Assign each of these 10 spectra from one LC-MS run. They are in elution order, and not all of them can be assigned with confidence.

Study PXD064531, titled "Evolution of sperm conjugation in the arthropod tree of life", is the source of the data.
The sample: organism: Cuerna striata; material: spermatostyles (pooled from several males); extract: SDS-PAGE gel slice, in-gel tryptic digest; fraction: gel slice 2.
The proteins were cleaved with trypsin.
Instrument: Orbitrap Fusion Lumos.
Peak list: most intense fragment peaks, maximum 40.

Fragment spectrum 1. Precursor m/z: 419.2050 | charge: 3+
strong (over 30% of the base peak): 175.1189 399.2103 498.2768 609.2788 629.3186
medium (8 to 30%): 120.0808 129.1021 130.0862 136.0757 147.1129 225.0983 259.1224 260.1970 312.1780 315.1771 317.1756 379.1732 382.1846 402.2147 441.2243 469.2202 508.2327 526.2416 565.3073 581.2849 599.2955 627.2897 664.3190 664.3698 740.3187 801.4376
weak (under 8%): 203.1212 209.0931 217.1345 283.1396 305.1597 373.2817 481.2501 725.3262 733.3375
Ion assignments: y1 = 175.1189; b2-17 = 209.0931; internal-SH = 225.0983; b3 = 283.1396; y2 = 312.1780; y3-17 = 382.1846; y3 = 399.2103; a4 = 441.2243; b4 = 469.2202; y4-17 = 481.2501; y4 = 498.2768; b5-18 = 508.2327; b5 = 526.2416; a6 = 599.2955; b6-18 = 609.2788; b6 = 627.2897; y5 = 629.3186; b7-18 = 740.3187
Peptide call: KN[Ammonia-loss]GWGTMVSHR
Est. probability: 75%
Could also be: nothing close

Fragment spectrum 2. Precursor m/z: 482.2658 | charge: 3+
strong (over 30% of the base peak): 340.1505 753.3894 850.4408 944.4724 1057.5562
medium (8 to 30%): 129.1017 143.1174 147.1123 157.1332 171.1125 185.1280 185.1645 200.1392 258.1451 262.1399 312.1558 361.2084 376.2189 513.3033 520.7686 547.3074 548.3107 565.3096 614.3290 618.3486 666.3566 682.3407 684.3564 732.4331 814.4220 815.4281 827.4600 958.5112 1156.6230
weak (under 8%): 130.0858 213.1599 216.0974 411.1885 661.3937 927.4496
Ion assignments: y1-18 = 129.1017; y1-17 = 130.0858; y1 = 147.1123; a2 = 200.1392; internal-SAV = 258.1451; y5 = 513.3033; y10-17(2+) = 520.7686; y8 = 827.4600; y9 = 958.5112; y10 = 1057.5562
Peptide call: NLSAVMADKPPTAK as its M+2 isotope
Est. probability: 75%
Could also be: nothing close

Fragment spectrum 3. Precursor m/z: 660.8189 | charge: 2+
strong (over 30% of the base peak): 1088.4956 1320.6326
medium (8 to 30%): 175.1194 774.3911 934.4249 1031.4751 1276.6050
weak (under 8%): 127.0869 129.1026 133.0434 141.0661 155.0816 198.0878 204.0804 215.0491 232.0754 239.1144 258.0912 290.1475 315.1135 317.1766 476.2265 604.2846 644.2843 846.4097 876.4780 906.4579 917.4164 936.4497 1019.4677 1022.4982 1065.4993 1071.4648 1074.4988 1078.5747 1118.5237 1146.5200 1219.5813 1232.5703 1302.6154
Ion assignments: no assignments
Peptide call: no reliable match

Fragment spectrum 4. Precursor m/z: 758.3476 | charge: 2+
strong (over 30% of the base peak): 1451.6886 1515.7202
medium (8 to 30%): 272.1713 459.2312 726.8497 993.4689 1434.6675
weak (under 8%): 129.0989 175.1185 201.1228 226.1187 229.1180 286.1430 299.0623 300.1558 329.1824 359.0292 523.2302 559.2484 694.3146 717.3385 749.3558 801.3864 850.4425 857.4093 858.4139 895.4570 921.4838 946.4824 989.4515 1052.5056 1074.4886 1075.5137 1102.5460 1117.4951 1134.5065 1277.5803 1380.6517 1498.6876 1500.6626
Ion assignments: no assignments
Peptide call: unidentified

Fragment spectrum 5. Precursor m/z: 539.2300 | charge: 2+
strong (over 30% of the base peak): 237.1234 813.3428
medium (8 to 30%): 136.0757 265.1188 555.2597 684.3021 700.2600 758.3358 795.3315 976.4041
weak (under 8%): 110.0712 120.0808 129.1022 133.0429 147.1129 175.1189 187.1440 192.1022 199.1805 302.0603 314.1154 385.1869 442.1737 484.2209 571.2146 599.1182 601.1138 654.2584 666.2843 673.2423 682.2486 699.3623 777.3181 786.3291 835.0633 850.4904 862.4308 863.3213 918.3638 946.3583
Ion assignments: no assignments
Peptide call: unidentified

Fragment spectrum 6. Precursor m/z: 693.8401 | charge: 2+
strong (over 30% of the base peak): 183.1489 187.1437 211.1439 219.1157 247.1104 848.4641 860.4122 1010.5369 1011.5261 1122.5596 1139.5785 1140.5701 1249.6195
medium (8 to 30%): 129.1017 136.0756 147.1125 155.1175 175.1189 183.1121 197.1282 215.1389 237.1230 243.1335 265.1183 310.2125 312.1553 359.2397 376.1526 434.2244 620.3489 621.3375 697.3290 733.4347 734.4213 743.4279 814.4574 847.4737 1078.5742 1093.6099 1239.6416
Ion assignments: Imm-Y = 136.0756; y1 = 175.1189; b2-64 = 183.1121; a2 = 219.1157; b2 = 247.1104; b3-64 = 312.1553; y3 = 359.2397; b3 = 376.1526; y5 = 621.3375; y6 = 734.4213; y7 = 848.4641; y8 = 1011.5261; y9-18 = 1122.5596; y9 = 1140.5701; y10 = 1239.6416
Peptide call: M[Oxidation]VEYNIFN[Deamidated]AIR
Est. probability: 75%
Could also be: M[Oxidation]VEYN[Deamidated]IFNAIR (prob. 20%)
Localization is not certain.

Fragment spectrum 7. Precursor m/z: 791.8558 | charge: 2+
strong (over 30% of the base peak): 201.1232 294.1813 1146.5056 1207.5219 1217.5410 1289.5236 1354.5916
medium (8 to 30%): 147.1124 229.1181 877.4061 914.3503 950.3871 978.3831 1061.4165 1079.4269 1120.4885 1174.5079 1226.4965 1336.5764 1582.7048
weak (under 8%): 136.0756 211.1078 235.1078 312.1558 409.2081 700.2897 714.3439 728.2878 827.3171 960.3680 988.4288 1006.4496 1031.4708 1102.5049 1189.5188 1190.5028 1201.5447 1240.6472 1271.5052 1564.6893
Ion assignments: Imm-Y = 136.0756; y1 = 147.1124; a2 = 201.1232; b2-18 = 211.1078; b2 = 229.1181; internal-FS = 235.1078; y2 = 294.1813; internal-PVD = 312.1558; y3 = 409.2081; a6 = 700.2897; b6 = 728.2878; a8 = 950.3871; b8-18 = 960.3680; b8 = 978.3831; y8-18 = 988.4288; y8 = 1006.4496; y9 = 1120.4885; a10 = 1146.5056; b10 = 1174.5079; y10-18 = 1189.5188; y10-17 = 1190.5028; y10 = 1207.5219; b11-18 = 1271.5052; b11 = 1289.5236; y11-18 = 1336.5764; y11 = 1354.5916; precursor = 1582.7048
Peptide call: DIFSNEYSPVDFK + a sodium ion in place of a proton (+21.982 Da) (site open)
Est. probability: 90%
Could also be: nothing close

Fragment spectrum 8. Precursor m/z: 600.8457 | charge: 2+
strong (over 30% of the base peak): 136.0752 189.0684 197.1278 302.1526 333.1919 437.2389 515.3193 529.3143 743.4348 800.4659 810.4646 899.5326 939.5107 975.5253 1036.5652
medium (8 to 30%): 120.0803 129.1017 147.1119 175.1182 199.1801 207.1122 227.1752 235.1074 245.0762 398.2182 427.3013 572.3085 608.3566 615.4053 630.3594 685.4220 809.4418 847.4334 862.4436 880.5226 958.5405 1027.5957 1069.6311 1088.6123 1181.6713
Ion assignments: y1-18 = 129.1017; y1 = 147.1119; b2 = 189.0684; b3 = 302.1526; y2 = 333.1919; y4 = 529.3143; y5 = 630.3594; y6 = 743.4348; y7 = 800.4659; y8 = 899.5326; b10-18 = 1036.5652; y10 = 1069.6311
Peptide call: MGIVGLTPVWK
Est. probability: 99%
Could also be: nothing close
Mods: none
Formula: C57H93N13O13S
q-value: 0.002

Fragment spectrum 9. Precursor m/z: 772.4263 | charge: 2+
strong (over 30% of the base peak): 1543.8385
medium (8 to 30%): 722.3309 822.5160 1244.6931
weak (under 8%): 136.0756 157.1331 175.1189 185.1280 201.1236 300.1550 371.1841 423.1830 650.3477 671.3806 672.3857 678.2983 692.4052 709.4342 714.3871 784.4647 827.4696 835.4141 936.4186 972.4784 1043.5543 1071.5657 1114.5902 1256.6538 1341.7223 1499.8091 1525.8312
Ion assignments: a2 = 157.1331; y1 = 175.1189; b2 = 185.1280; b3 = 300.1550; internal-LATD[Cation:Na] = 423.1830; y7-17 = 692.4052; y7 = 709.4342; b7 = 722.3309; y8 = 822.5160; b8 = 835.4141; y10-17 = 1043.5543; y11-17 = 1114.5902; y12 = 1244.6931; b13 = 1256.6538; y13-18 = 1341.7223; precursor = 1543.8385
Peptide call: ALDLATDLPPLGGIR + a sodium ion in place of a proton (+21.982 Da) (site open)
Est. probability: 40%
Could also be: nothing close

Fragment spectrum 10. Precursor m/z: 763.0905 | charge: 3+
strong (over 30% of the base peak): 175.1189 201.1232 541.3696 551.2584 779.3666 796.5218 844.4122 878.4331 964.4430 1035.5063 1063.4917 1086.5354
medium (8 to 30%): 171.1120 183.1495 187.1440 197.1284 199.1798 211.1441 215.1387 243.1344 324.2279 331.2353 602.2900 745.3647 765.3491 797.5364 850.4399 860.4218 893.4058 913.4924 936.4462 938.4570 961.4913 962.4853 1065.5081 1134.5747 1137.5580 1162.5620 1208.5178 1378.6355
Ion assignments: b2 = 171.1120; y2-17 = 201.1232; internal-PIL = 324.2279; y3 = 331.2353; y5 = 541.3696; y8 = 796.5218; b8 = 893.4058; b9 = 964.4430; a10 = 1035.5063; b10 = 1063.4917; a11 = 1134.5747; b11 = 1162.5620; b13 = 1378.6355
Peptide call: VATDQENLAVVTDLGVVPILAK + a sodium ion in place of a proton (+21.982 Da) (site open)
Est. probability: 40%
Could also be: nothing close